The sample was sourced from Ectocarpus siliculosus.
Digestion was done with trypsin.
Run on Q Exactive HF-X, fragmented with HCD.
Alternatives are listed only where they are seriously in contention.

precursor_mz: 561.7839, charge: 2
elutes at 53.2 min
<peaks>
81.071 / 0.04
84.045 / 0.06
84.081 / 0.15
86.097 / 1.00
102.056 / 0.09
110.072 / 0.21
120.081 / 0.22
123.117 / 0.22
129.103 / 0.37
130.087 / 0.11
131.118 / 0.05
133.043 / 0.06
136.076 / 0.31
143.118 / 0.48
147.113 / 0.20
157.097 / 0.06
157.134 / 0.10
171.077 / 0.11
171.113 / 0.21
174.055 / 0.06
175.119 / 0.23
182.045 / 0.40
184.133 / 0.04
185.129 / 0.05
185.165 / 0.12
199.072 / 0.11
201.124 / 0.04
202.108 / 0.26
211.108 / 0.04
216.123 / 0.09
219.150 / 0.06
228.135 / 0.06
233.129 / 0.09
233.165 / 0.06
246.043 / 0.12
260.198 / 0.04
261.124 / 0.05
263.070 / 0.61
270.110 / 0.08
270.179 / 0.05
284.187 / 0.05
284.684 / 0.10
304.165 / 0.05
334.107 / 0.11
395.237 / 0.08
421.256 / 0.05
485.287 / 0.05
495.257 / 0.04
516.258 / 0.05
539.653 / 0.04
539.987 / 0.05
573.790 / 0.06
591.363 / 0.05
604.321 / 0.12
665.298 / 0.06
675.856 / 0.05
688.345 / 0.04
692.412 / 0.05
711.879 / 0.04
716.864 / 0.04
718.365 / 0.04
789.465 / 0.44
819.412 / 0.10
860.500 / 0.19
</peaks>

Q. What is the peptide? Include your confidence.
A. DM(+15.99)APTAVFVR 99%

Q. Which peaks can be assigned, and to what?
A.
175.12: y1
421.26: y3
591.36: y5
692.41: y6
789.47: y7
395.24: y7++
860.50: y8
263.07: b2
334.11: b3
199.07: b2-CH4SO
270.11: b3-CH4SO
120.08: imm(F)

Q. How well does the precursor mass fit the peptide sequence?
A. The calculated m/z is 561.7842, so the error is -0.6 ppm.

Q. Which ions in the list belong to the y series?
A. y1, y3, y5, y6, y7 and y8.

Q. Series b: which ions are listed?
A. b2 and b3.

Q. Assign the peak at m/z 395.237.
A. m/z 395.237 = y7++; the last 7 residues (PTAVFVR), charge 2+.